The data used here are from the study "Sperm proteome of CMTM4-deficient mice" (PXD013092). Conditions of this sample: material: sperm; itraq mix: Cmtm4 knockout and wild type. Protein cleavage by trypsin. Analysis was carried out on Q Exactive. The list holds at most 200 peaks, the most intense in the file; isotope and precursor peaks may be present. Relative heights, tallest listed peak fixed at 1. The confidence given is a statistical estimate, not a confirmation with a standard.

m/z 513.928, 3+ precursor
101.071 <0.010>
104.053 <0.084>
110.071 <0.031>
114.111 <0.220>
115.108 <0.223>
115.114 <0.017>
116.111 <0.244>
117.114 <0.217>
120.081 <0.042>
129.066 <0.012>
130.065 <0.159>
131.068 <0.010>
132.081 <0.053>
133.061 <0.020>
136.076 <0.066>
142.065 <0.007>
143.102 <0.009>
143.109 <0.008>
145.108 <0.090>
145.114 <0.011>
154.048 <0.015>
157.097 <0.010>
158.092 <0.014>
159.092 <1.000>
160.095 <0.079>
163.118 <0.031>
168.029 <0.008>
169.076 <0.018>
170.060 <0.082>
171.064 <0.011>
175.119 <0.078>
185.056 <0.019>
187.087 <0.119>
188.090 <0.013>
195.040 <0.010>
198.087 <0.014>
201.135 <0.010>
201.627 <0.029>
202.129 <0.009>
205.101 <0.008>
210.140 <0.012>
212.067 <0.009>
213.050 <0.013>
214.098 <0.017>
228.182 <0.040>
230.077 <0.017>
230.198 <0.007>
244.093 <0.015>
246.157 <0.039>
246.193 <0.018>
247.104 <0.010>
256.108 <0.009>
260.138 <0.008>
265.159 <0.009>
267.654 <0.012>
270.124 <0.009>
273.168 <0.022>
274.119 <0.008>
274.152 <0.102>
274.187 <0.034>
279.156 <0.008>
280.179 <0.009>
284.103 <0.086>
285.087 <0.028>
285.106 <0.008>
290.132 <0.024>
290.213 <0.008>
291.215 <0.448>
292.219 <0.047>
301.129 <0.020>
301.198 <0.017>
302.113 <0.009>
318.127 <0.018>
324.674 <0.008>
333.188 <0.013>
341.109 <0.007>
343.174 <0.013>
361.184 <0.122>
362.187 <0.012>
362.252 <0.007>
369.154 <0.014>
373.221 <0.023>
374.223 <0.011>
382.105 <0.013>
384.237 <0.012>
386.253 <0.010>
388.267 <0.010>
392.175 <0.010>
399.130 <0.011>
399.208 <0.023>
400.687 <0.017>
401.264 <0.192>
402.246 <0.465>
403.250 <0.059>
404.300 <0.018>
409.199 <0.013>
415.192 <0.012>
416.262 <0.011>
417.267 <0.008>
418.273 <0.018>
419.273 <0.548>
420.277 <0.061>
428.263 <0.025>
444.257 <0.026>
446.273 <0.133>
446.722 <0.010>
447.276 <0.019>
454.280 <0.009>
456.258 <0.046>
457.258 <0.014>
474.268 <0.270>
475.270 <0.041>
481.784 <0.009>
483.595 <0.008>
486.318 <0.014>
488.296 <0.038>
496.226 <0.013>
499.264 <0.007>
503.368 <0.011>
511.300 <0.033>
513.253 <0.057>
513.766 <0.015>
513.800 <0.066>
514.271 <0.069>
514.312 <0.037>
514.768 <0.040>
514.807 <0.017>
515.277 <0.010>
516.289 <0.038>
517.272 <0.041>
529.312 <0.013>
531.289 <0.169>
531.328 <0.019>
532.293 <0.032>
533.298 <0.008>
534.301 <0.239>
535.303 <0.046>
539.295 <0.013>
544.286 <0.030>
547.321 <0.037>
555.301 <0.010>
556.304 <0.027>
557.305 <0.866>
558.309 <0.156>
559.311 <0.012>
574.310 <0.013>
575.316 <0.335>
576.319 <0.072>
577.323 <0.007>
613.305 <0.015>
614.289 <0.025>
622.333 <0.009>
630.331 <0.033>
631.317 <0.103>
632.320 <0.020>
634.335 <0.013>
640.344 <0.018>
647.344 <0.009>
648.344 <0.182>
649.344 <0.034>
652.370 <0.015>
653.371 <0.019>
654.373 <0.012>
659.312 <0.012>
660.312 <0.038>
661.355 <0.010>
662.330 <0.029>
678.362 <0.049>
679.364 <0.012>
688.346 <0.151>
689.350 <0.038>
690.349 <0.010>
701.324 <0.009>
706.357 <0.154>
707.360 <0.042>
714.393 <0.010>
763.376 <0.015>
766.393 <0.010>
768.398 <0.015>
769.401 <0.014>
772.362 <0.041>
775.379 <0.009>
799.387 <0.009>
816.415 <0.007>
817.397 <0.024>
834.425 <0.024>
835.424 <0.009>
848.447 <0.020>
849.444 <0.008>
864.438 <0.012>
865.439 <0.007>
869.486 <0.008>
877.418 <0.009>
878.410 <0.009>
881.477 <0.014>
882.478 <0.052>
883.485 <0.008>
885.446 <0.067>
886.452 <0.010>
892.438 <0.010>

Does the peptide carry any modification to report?
Yes. The peptide carries the following: an iTRAQ 4-plex tag on the N-terminus, deamidation on N8 and an iTRAQ 4-plex tag on K10.

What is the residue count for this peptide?
Length: 10 residues.

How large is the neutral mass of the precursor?
Subtract 1.00728 from the m/z and multiply the result by 3: 1538.762 Da.

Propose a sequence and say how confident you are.
[+144.1021]-ESLTMWNN[+0.9840]QK[+144.1021]
Assignment confidence: high

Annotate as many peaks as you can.
m/z 291.215: y1
m/z 419.273: y2
m/z 210.140: y2^2
m/z 534.301: y3
m/z 267.654: y3^2
m/z 648.344: y4
m/z 324.674: y4^2
m/z 834.425: y5
m/z 274.152: b1
m/z 361.184: b2
m/z 474.268: b3
m/z 575.316: b4
m/z 706.357: b5
m/z 892.438: b6
m/z 274.187: y1-NH3
m/z 401.264: y2-H2O
m/z 402.246: y2-NH3
m/z 201.627: y2-NH3^2
m/z 516.289: y3-H2O
m/z 517.272: y3-NH3
m/z 630.331: y4-H2O
m/z 631.317: y4-NH3
m/z 817.397: y5-NH3
m/z 409.199: y5-NH3^2
m/z 343.174: b2-H2O
m/z 456.258: b3-H2O
m/z 557.305: b4-H2O
m/z 688.346: b5-H2O
m/z 246.157: a1
m/z 333.188: a2
m/z 446.273: a3
m/z 547.321: a4
m/z 678.362: a5
m/z 864.438: a6
m/z 230.077: int NN[+0.9840]
m/z 244.093: int N[+0.9840]Q
m/z 290.132: int MW-CO
m/z 301.129: int WN
m/z 318.127: int MW
m/z 101.071: Q immonium
m/z 104.053: M immonium
m/z 159.092: W immonium
m/z 145.108: cleaved tag
m/z 114.111: reporter
m/z 115.108: reporter
m/z 115.114: reporter
m/z 116.111: reporter
m/z 117.114: reporter
m/z 160.095: W immonium isotope
m/z 202.129: y2-NH3^2 isotope
m/z 292.219: y1 isotope
m/z 362.187: b2 isotope
m/z 403.250: y2-NH3 isotope
m/z 420.277: y2 isotope
m/z 447.276: a3 isotope
m/z 457.258: b3-H2O isotope
m/z 475.270: b3 isotope
m/z 535.303: y3 isotope
m/z 558.309: b4-H2O isotope
m/z 559.311: b4-H2O 2nd isotope
m/z 576.319: b4 isotope
m/z 577.323: b4 2nd isotope
m/z 632.320: y4-NH3 isotope
m/z 649.344: y4 isotope
m/z 679.364: a5 isotope
m/z 689.350: b5-H2O isotope
m/z 690.349: b5-H2O 2nd isotope
m/z 707.360: b5 isotope
m/z 835.424: y5 isotope
m/z 865.439: a6 isotope

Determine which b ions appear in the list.
b1, b2, b3, b4, b5 and b6.